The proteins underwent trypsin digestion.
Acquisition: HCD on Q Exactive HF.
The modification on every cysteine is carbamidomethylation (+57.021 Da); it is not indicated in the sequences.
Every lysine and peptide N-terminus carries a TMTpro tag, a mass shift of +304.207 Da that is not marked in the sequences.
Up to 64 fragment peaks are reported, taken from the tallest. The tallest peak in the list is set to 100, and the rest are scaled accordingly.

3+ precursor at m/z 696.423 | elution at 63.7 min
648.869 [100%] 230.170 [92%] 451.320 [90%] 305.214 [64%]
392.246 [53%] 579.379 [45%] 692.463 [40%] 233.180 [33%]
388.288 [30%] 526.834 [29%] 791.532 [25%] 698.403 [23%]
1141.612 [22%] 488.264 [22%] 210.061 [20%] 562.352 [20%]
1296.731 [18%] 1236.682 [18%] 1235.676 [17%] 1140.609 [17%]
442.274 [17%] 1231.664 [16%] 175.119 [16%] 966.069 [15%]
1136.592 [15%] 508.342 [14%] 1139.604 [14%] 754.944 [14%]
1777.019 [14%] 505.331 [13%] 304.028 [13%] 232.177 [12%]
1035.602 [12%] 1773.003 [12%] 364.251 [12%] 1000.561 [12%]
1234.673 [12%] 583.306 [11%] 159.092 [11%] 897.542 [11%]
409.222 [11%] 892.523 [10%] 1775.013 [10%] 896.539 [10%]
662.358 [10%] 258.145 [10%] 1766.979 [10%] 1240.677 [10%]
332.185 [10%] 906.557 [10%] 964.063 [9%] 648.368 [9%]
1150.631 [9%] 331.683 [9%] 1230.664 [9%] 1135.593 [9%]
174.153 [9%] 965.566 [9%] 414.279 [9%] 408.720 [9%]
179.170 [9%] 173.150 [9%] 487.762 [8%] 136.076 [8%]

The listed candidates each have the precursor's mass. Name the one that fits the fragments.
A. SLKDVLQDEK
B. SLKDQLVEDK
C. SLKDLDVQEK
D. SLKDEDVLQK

D. Matched b and y fragment ions: 6 for A, 6 for B, 6 for C and 14 for D.

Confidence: confident
Peaks accounted for:
y1 451.320
y2 579.379
y3 692.463
y4 791.532
y5 906.557
y6 1035.602
y7 1150.631
b1 392.246
b2 505.331
b4 2+ 526.834
b6 1296.731
b6 2+ 648.869
b7 2+ 698.403
b8 2+ 754.944
y2-NH3 562.352
a1 364.251
whole tag 305.214